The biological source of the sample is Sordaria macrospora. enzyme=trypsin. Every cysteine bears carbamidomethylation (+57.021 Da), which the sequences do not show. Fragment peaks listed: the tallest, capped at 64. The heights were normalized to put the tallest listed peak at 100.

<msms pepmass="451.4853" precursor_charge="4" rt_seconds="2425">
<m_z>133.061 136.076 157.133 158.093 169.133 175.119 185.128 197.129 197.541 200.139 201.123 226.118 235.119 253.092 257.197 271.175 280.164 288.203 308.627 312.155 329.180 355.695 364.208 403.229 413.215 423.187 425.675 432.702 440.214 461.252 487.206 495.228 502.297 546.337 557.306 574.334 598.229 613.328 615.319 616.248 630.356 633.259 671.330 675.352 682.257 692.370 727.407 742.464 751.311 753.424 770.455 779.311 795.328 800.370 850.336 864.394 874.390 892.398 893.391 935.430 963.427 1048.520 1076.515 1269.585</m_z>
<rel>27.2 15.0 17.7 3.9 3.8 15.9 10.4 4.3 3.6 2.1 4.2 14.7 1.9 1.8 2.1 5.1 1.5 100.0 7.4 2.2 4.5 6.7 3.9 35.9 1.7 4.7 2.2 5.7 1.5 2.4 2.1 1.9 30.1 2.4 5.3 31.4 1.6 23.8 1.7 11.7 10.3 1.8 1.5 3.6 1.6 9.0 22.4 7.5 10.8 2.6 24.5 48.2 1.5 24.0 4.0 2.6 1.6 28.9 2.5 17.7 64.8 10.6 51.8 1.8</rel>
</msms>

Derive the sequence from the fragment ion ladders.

A precursor at m/z 451.4853 with charge 4+ means a neutral mass of 1801.912 Da.

y series (read from the C-terminus; start 19.018, water plus a proton):
y1 175.119: +156.101 = R
y2 288.203: +113.084 = L/I
y3 403.229: +115.026 = D
y4 502.297: +99.068 = V
y5 630.356: +128.059 = Q
y6 727.407: +97.051 = P
Mass difference, last y ion to MH+: 1075.51 = a gap of unknown composition

b series (read from the N-terminus; start 1.007, a proton):
b2 185.128: +184.121 = tentatively A + L/I, order unknown
b? 671.330: +486.202 = a gap of unknown composition
b? 800.370: +129.040 = E
b? 963.427: +163.057 = Y
b? 1076.515: +113.088 = L/I

Sequence with mass gaps: [gap 184.121][gap 486.202]EYLPQVDLR. Any L could be I.

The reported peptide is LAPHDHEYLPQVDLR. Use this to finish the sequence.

LA accounts for the 184.121 gap (calc. 184.121).
PHDH accounts for the 486.202 gap (calc. 486.198).
The whole peptide comes to 1801.911 Da, against 1801.912 measured.

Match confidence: 0.99
Ions assigned: y2 (288.203), b8 (963.427), b9 (1076.515), internal PHDHEY (779.311), y3 (403.229), y4 (502.297), b7 (800.370), y5-NH3 (613.328), y6 (727.407), a2 (157.133), a8 (935.430), y1 (175.119), imm(Y) (136.076), internal PQ (226.118), internal PHDHE (616.248), a9 (1048.520), b2 (185.128), y5 (630.356), y6-NH3++ (355.695), y2-NH3 (271.175), y1-NH3 (158.093), y6++ (364.208), internal PHDH (487.206), internal PH (235.119), internal HD (253.092), b6 (671.330), internal PQVD (440.214)